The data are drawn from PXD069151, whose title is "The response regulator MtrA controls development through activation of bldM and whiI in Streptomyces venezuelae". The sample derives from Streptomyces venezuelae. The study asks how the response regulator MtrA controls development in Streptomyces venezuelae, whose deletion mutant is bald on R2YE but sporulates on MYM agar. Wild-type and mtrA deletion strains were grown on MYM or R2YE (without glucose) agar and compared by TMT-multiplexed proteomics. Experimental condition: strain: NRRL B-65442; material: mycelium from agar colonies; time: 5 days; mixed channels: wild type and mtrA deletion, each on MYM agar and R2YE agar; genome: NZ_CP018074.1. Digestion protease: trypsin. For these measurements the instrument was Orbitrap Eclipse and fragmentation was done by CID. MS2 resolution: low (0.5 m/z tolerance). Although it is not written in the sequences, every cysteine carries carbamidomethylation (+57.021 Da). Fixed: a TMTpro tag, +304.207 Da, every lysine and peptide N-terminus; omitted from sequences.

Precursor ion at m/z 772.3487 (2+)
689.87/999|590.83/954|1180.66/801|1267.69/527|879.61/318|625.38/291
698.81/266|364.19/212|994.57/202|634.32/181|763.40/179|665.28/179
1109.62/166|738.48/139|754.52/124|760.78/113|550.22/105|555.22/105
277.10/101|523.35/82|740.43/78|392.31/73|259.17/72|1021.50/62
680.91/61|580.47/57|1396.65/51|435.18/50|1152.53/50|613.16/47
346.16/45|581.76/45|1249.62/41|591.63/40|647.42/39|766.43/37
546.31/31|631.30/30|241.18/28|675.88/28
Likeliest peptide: SMGWLDESGEE
Certainty: medium
Could also be: SMGWLDEGSEE - very low
Matched peaks under the best match:
- 277.10: y2
- 550.22: y5
- 665.28: y6
- 1021.50: y9
- 1152.53: y10
- 392.31: b1
- 523.35: b2
- 580.47: b3
- 766.43: b4
- 879.61: b5
- 994.57: b6
- 1267.69: b9
- 1396.65: b10
- 259.17: y2-H2O
- 647.42: y6-H2O
- 1249.62: b9-H2O
- 364.19: a1
- 738.48: a4
- 763.40: prec-H2O(2+)